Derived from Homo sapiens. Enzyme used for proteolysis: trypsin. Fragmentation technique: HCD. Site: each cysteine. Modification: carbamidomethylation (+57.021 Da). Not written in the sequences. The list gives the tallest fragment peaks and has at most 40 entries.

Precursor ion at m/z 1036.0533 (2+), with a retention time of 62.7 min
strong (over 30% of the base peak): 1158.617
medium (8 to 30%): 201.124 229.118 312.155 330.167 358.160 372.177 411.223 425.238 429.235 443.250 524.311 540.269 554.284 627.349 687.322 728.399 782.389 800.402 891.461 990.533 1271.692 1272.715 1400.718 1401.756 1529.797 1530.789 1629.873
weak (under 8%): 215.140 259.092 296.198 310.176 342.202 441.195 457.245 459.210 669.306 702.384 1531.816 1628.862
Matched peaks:
310.176  y2 +YK
457.245  y3 +F
627.349  y5 +GL
728.399  y6 +T
891.461  y7 +Y
990.533  y8 +V
1158.617  y10 +PA
1271.692  y11 +L
1529.797  y13 +EE
1628.862  y14 +V
229.118  b2 +ID
342.202  b3 +L
443.250  b4 +T
800.402  b7 +VEE
425.238  b4-H2O
524.311  b5-H2O
782.389  b7-H2O
201.124  a2
215.140  int LT
259.092  int EE
312.155  int DLT-H2O
330.167  int DLT
358.160  int VEE
372.177  int EEL
411.223  int ELPA
429.235  int DLTV
459.210  int TVEE
1530.789  y13 iso1
Rank 1: IDLTVEELPAVYTGLFYK (confidence 0.99)
PTMs: none
Calculated mass: 2070.0925 Da
Mass error: -0.2 ppm
Share of listed intensity explained: 81%
Cleavages seen: 12 of 17
Source protein: Nucleoside diphosphate-linked moiety X motif 6 (NUDT6, P53370)
Location: 282-299
Precursor neutral mass: 2070.092 Da
Order not fixed by the main ion series: I1-D2, P9-A10, G14-L15, Y17-K18